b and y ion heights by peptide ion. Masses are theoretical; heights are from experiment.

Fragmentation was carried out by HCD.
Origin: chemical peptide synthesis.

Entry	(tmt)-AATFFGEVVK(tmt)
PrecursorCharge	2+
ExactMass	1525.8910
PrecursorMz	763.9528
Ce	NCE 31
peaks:
301.207 Th, 480 [b1] | 372.244 Th, 549 [b2] | 376.276 Th, 999 [y1] | 473.292 Th, 490 [b3] | 475.344 Th, 470 [y2] |
574.413 Th, 330 [y3] | 620.361 Th, 500 [b4] | 760.477 Th, 699 [y5] | 767.429 Th, 490 [b5] | 824.450 Th, 110 [b6] |
907.545 Th, 589 [y6] | 953.493 Th, 480 [b7] | 1052.561 Th, 360 [b8] | 1054.613 Th, 450 [y7] | 1151.630 Th, 629 [b9] |
1155.661 Th, 440 [y8] | 1226.698 Th, 360 [y9]

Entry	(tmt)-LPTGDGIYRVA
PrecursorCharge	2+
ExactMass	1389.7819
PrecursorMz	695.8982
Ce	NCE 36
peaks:
189.123 Th, 10 [y2] | 343.254 Th, 569 [b1] | 345.224 Th, 20 [y3] | 440.307 Th, 10 [b2] | 508.288 Th, 30 [y4] |
524.775 Th, 20 [y10++] | 541.355 Th, 30 [b3] | 598.376 Th, 20 [b4] | 601.840 Th, 140 [b9++] | 621.372 Th, 10 [y5] |
651.374 Th, 10 [b10++] | 678.393 Th, 999 [y6] | 713.403 Th, 280 [b5] | 770.425 Th, 120 [b6] | 793.420 Th, 70 [y7] |
850.442 Th, 70 [y8] | 883.509 Th, 120 [b7] | 951.489 Th, 70 [y9] | 1046.572 Th, 30 [b8] | 1048.542 Th, 689 [y10]

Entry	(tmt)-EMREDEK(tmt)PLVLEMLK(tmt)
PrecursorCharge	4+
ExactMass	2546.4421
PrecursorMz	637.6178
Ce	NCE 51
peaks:
323.681 Th, 130 [b3++] | 359.213 Th, 330 [b1] | 376.276 Th, 999 [y1] | 388.202 Th, 50 [b4++] | 445.716 Th, 559 [b5++] |
459.580 Th, 40 [b7+++] | 489.360 Th, 490 [y2] | 490.253 Th, 150 [b2] | 491.931 Th, 50 [b8+++] | 510.237 Th, 170 [b6++] |
529.625 Th, 100 [b9+++] | 562.648 Th, 30 [b10+++] | 600.343 Th, 30 [b11+++] | 620.400 Th, 280 [y3] | 643.357 Th, 30 [b12+++] |
646.354 Th, 70 [b3] | 688.866 Th, 100 [b7++] | 737.392 Th, 80 [b8++] | 749.443 Th, 170 [y4] | 793.934 Th, 140 [b9++] |
843.468 Th, 60 [b10++] | 862.527 Th, 70 [y5] | 890.424 Th, 320 [b5] | 1019.467 Th, 220 [b6]

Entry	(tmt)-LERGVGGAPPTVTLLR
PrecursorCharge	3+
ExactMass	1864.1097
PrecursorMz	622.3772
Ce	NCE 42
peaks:
175.119 Th, 999 [y1] | 288.203 Th, 87 [y2] | 301.205 Th, 100 [y5++] | 314.703 Th, 87 [b3++] | 343.213 Th, 37 [b4++] |
343.254 Th, 524 [b1] | 401.287 Th, 75 [y3] | 421.258 Th, 25 [b6++] | 448.782 Th, 37 [y8++] | 449.769 Th, 225 [b7++] |
472.297 Th, 350 [b2] | 485.288 Th, 624 [b8++] | 502.335 Th, 125 [y4] | 533.814 Th, 425 [b9++] | 582.340 Th, 112 [b10++] |
601.403 Th, 175 [y5] | 619.367 Th, 100 [y13++] | 628.398 Th, 62 [b3] | 632.864 Th, 250 [b11++] | 682.398 Th, 62 [b12++] |
697.417 Th, 37 [y14++] | 702.451 Th, 262 [y6] | 732.922 Th, 25 [b13++] | 799.504 Th, 549 [y7] | 841.509 Th, 37 [b6] |
896.556 Th, 237 [y8] | 898.531 Th, 162 [b7] | 967.594 Th, 25 [y9] | 969.568 Th, 225 [b8] | 1024.615 Th, 50 [y10] |
1081.636 Th, 100 [y11] | 1237.726 Th, 87 [y13] | 1264.721 Th, 25 [b11]

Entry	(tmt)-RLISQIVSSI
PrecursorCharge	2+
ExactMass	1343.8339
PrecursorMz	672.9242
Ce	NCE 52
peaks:
132.102 Th, 549 [y1] | 219.134 Th, 440 [y2] | 306.166 Th, 20 [y3] | 386.271 Th, 749 [b1] | 414.269 Th, 999 [b5++] |
470.811 Th, 70 [b6++] | 499.355 Th, 180 [b2] | 612.439 Th, 150 [b3] | 699.471 Th, 689 [b4] | 827.530 Th, 719 [b5] |
940.614 Th, 60 [b6]

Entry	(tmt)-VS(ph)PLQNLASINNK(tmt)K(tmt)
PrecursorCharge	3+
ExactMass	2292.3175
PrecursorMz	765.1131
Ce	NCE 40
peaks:
329.239 Th, 589 [b1] | 367.270 Th, 60 [y2++] | 376.276 Th, 999 [y1] | 424.292 Th, 180 [y3++] | 481.313 Th, 190 [y4++] |
496.237 Th, 150 [b2] | 537.855 Th, 110 [y5++] | 581.371 Th, 210 [y6++] | 616.890 Th, 180 [y7++] | 673.432 Th, 160 [y8++] |
706.374 Th, 180 [b4] | 730.453 Th, 90 [y9++] | 794.483 Th, 110 [y10++] | 834.432 Th, 60 [b5] | 847.577 Th, 150 [y3] |
899.551 Th, 250 [y12++] | 948.475 Th, 130 [b6] | 961.620 Th, 310 [y4] | 1074.703 Th, 90 [y5] | 1161.736 Th, 260 [y6] |
1232.773 Th, 230 [y7]

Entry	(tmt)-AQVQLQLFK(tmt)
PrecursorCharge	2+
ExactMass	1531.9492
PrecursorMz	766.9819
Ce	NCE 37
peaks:
301.207 Th, 689 [b1] | 376.276 Th, 390 [y1] | 429.266 Th, 999 [b2] | 523.344 Th, 270 [y2] | 528.334 Th, 380 [b3] |
636.428 Th, 150 [y3] | 656.393 Th, 470 [b4] | 764.487 Th, 70 [y4] | 769.477 Th, 140 [b5]

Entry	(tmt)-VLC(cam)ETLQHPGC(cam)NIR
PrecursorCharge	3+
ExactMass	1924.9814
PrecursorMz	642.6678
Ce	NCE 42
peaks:
175.119 Th, 270 [y1] | 288.203 Th, 50 [y2] | 329.239 Th, 380 [b1] | 358.679 Th, 60 [y6++] | 402.246 Th, 50 [y3] |
442.323 Th, 400 [b2] | 562.277 Th, 60 [y4] | 602.353 Th, 280 [b3] | 619.298 Th, 220 [y5] | 716.351 Th, 999 [y6] |
731.396 Th, 400 [b4] | 832.444 Th, 380 [b5] | 853.410 Th, 130 [y7] | 945.528 Th, 110 [b6] | 981.468 Th, 40 [y8] |
1073.586 Th, 70 [b7] | 1094.552 Th, 10 [y9]